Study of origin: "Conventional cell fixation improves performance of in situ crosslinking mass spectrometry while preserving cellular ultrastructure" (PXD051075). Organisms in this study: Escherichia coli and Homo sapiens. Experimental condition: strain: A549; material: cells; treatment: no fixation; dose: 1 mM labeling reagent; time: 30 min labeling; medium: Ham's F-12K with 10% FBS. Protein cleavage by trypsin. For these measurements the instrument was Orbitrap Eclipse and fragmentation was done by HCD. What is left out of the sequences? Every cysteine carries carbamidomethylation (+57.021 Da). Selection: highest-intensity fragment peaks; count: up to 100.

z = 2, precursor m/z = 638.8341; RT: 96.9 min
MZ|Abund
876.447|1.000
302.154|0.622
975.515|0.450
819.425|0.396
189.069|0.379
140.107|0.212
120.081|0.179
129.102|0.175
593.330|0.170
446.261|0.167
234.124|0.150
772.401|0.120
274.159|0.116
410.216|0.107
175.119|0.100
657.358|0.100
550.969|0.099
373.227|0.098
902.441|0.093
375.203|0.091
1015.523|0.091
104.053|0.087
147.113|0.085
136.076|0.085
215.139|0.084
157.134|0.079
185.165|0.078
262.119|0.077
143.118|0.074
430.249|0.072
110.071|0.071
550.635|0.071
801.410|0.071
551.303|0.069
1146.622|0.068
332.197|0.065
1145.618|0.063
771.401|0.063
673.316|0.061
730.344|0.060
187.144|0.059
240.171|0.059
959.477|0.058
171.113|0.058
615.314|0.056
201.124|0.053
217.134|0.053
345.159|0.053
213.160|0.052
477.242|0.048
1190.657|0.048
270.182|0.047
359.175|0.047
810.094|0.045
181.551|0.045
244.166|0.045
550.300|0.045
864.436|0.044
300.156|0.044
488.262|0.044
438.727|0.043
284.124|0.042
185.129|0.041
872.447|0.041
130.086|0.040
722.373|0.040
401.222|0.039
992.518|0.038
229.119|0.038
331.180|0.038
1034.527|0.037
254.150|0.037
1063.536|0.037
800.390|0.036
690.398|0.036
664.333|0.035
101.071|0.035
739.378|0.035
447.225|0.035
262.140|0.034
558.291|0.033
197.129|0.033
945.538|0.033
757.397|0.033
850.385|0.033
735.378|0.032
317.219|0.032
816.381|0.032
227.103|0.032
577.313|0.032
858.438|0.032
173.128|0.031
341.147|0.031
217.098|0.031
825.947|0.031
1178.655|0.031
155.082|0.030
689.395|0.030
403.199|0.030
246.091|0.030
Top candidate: MGIVGPEFK[Propionyl]DK
Assignment confidence: 0.90
Mods: propionylation on K9
Monoisotopic mass: 1275.6533 Da
Mass error: +0.3 ppm
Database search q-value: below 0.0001
Source protein: Plectin (PLEC, Q15149)
Residues: 4130-4140
Organism: Homo sapiens
Measured neutral mass: 1275.654 Da
Residues whose order the peaks leave open: none
Peak annotations:
876.45  y(7)+
302.15  b(3)+
975.52  y(8)+
819.43  y(6)+
189.07  b(2)+
120.08  imm(F)
129.10  y(1)-H2O+
593.33  y(4)+
446.26  y(3)+
274.16  a(3)+
410.22  y(6)++
373.23  a(4)+
1015.52  b(9)+
104.05  imm(M)
147.11  y(1)+
185.17  int(IV-CO)
143.12  int(GI-CO)
801.41  y(6)-H2O+
1146.62  y(10)+ isotope
332.20  int(FK[Propionyl])
1145.62  y(10)+
673.32  int(PEFK[Propionyl]D)
171.11  int(GI)
213.16  int(IV)
270.18  int(GIV)
300.16  int(K[Propionyl]D)
488.26  y(8)++
438.73  y(7)++
284.12  int(GPE)
130.09  y(1)-NH3+
722.37  y(5)+
401.22  b(4)+
254.15  int(VGP)
447.23  int(FK[Propionyl]D)
262.14  y(2)+
558.29  int(PEFK[Propionyl])
227.10  int(PE)
858.44  y(7)-H2O+
155.08  int(GP)